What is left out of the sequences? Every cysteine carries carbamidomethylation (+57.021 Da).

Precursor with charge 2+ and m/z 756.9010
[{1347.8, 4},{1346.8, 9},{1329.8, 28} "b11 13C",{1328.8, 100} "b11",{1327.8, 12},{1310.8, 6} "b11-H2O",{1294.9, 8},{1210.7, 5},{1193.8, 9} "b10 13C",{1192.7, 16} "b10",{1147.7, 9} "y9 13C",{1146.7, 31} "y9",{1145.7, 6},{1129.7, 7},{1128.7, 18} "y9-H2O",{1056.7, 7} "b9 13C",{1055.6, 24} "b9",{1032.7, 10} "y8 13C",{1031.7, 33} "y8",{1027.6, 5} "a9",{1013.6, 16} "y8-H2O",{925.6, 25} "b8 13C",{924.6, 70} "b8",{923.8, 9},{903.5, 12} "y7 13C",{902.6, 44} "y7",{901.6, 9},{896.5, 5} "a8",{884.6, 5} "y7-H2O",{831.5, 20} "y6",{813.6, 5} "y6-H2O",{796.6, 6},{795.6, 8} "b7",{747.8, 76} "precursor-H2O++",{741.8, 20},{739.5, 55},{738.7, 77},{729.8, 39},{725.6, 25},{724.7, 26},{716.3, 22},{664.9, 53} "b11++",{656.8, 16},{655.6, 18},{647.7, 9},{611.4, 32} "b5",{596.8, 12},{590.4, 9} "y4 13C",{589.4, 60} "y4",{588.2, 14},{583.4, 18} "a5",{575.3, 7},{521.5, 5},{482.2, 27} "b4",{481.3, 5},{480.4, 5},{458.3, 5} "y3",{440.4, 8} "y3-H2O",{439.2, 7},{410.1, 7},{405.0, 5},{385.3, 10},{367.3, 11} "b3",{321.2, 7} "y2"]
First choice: SLR(+10.01)DEALEMHK(+8.01)R(+10.01)
Est. probability: 0.99
Next best: nothing close
Modified residues: a heavy SILAC label on R3, a heavy SILAC label on K11 and a heavy SILAC label on R12 | Calculated mass: 1511.7873 Da | Error: +0.1 ppm | Share of listed intensity explained: 64% | Source protein: NADP-dependent malic enzyme, malate dehydrogenase (maeB, A0A0H3K8Z1) | Protein's organism: Staphylococcus aureus | Observed mass: 1511.787 Da

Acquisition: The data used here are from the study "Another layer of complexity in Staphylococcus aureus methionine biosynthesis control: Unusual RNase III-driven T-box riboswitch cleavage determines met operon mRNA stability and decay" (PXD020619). The material is from Staphylococcus aureus subsp. aureus str. Newman. Conditions of this sample: strain: Newman; material: cells; medium: chemically defined medium without methionine; treatment: methionine addition after methionine deprivation; dose: 10 mM methionine. Peptides were produced with trypsin as the protease. Low-resolution MS/MS; allow 0.5 m/z on fragment masses.